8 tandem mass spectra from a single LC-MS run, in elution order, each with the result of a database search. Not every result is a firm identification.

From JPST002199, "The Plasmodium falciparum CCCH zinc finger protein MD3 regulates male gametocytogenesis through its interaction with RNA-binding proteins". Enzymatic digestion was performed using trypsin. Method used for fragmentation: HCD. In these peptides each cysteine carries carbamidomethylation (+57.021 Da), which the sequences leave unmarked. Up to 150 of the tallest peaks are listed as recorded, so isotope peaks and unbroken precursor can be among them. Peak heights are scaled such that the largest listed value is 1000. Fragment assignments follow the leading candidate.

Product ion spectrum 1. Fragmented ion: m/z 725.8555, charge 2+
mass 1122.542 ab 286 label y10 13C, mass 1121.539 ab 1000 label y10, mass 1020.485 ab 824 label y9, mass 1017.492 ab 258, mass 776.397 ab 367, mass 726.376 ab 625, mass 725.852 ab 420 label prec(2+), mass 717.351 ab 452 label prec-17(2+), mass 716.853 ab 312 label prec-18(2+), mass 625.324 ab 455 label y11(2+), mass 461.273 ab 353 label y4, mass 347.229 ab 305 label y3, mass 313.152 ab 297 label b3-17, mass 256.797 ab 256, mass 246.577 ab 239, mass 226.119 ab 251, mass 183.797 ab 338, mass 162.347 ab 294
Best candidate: SNKTDETDVNSLK - very likely
Modified residues: none
Theoretical neutral mass: 1449.6947 Da
Order taken from the database: S1-N2, D5-V9, S11-K13

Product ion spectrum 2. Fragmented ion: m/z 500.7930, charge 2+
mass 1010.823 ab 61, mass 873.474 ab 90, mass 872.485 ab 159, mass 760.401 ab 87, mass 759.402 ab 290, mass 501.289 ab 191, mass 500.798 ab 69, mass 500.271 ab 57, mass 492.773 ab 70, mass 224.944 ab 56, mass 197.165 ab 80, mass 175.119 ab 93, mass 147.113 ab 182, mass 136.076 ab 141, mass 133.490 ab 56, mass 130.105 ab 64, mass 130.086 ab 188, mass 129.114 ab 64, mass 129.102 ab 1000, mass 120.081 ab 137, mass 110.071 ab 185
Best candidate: not identified

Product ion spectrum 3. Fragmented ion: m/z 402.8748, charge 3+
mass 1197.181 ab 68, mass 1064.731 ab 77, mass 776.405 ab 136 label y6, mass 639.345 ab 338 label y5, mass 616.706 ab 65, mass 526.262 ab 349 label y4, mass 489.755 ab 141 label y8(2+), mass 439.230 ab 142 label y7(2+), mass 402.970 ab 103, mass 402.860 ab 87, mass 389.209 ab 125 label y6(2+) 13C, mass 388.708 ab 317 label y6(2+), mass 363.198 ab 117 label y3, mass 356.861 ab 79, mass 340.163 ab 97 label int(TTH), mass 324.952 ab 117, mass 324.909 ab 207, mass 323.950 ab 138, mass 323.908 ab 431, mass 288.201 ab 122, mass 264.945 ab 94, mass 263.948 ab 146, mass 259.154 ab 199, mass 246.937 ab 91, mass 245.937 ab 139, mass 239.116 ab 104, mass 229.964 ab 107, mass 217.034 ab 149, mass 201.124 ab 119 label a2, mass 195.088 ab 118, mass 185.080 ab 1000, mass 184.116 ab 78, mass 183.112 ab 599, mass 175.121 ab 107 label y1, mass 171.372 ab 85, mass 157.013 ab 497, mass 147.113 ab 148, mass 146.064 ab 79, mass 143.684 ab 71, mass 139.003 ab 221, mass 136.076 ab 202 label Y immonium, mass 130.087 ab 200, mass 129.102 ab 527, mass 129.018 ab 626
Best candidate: EVTTHIYSTR - near certain
Modified residues: none
Theoretical neutral mass: 1205.6041 Da
Order taken from the database: E1-V2, S8-T9

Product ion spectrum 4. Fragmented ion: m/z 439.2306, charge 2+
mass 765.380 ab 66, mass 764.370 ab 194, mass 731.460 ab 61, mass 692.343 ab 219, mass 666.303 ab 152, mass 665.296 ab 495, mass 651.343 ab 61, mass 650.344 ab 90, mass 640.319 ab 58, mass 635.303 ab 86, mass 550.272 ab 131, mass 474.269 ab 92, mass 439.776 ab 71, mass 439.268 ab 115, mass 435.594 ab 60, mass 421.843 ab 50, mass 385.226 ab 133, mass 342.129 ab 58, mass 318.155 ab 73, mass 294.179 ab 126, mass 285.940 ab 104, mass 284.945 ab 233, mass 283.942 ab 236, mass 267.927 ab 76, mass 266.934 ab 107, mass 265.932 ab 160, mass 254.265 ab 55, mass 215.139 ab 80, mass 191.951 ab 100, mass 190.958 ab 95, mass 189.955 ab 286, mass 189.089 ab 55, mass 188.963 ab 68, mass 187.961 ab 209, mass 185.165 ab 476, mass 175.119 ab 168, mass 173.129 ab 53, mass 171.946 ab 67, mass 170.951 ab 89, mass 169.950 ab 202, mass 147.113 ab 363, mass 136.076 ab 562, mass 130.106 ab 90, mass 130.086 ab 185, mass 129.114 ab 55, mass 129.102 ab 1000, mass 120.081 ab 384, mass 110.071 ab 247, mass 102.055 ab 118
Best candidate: unassigned

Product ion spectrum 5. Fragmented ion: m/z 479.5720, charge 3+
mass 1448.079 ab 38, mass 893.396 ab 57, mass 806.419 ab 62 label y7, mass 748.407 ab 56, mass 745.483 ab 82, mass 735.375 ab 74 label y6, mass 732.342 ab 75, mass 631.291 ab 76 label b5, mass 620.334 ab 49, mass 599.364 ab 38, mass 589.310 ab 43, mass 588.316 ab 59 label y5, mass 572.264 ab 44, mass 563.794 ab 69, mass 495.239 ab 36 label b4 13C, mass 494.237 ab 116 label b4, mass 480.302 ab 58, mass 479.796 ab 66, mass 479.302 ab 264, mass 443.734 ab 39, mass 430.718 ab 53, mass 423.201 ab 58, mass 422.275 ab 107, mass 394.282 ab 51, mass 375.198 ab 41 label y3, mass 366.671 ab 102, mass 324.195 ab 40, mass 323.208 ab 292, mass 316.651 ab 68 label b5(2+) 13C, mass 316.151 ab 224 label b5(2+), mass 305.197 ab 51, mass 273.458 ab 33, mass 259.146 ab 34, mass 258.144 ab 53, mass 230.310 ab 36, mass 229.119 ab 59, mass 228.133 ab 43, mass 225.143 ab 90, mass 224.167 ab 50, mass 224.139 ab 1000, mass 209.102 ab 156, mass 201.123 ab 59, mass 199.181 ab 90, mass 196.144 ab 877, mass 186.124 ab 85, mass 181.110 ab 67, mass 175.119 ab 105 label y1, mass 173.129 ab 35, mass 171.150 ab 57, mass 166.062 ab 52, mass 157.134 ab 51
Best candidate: HNLEHAFNVAER - very likely
Modified residues: none
Theoretical neutral mass: 1435.6957 Da
Order taken from the database: H1-E4, N8-V9, A10-E11

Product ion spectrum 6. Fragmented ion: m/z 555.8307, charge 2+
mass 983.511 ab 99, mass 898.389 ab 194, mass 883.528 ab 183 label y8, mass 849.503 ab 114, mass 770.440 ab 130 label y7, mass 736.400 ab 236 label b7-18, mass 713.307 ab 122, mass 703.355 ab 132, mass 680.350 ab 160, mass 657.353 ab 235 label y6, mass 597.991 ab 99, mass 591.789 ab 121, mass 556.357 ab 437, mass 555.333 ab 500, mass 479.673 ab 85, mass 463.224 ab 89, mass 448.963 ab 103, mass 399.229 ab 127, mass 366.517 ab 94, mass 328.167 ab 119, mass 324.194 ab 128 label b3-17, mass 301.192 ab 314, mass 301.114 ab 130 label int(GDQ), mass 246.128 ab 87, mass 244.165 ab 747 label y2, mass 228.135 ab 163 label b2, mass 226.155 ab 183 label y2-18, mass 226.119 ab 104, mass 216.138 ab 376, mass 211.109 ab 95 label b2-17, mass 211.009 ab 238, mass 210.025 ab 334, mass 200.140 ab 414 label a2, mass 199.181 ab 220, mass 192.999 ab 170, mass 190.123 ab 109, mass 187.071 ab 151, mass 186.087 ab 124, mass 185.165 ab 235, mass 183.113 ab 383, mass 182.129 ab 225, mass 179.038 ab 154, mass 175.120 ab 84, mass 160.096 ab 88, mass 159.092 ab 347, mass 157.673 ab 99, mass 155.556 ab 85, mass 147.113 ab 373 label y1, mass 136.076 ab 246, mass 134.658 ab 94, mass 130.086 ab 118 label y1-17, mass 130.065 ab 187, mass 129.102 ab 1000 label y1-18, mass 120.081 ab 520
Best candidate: QVLLGDQIPK - very likely
Modified residues: none
Theoretical neutral mass: 1109.6445 Da
Order taken from the database: Q1-V2, G5-I8

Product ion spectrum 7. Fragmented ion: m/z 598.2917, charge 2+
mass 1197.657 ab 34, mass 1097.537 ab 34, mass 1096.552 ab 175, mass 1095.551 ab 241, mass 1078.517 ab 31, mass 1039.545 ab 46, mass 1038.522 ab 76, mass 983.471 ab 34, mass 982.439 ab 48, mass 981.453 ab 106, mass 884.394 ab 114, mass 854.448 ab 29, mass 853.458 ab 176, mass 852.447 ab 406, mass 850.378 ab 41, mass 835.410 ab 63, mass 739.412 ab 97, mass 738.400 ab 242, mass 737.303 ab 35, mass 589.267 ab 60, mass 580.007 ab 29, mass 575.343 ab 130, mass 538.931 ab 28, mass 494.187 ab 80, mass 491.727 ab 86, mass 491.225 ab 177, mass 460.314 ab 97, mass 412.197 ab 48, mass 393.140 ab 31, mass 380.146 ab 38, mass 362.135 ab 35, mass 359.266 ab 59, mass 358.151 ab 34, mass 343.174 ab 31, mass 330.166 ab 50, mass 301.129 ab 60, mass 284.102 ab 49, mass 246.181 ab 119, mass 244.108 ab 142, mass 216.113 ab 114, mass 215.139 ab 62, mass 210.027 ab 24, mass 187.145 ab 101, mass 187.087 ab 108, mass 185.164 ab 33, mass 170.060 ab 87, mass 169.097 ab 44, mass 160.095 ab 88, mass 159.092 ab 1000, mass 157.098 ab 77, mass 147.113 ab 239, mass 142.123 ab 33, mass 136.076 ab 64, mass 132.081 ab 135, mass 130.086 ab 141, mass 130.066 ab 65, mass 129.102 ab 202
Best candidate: unassigned
Part of the spectrum fits: VGWNYDTLVK (2+), giving y1 147.113, b2 157.098, y2 246.181, b3 343.174, y3 359.266, y4 460.314, y5 575.343, y6 738.400, y7 852.447, y8 1038.522, y9 1095.551

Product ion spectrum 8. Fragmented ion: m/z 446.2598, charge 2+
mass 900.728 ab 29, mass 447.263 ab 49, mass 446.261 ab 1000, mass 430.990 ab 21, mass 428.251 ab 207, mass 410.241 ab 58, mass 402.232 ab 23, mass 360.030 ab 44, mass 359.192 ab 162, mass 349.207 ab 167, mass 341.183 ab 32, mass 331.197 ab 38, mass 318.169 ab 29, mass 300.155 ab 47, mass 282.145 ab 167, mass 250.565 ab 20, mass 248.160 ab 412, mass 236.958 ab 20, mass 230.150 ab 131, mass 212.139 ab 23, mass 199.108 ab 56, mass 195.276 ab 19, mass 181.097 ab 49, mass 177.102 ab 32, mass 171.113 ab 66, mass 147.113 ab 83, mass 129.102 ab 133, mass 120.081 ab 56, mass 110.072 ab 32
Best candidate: unidentified